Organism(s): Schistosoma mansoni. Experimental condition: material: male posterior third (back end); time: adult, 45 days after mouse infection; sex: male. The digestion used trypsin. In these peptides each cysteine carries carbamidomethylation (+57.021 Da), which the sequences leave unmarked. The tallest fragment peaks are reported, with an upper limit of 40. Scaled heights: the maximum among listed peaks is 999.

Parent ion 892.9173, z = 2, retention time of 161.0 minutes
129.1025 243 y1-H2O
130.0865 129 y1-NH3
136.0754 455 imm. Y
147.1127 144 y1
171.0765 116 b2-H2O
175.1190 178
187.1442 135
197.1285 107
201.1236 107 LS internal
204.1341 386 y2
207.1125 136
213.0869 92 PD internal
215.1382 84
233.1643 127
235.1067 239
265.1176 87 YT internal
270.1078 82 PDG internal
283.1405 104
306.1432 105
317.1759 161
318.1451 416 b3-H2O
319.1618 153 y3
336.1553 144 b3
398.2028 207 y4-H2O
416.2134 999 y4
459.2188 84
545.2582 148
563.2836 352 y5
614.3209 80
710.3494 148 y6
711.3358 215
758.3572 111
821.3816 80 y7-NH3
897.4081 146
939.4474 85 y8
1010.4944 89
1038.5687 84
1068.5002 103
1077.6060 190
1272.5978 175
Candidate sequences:
1) STFLSM[+15.9949]YTQFFPDGK, probability 0.99
Mods: oxidation on M6; Calculated monoisotopic mass: 1783.8127 Da; Error: +4.1 ppm; Source protein: Putative neuronal calcium sensor (G4V5N3); Protein's organism: Schistosoma mansoni; Measured neutral mass: 1783.820 Da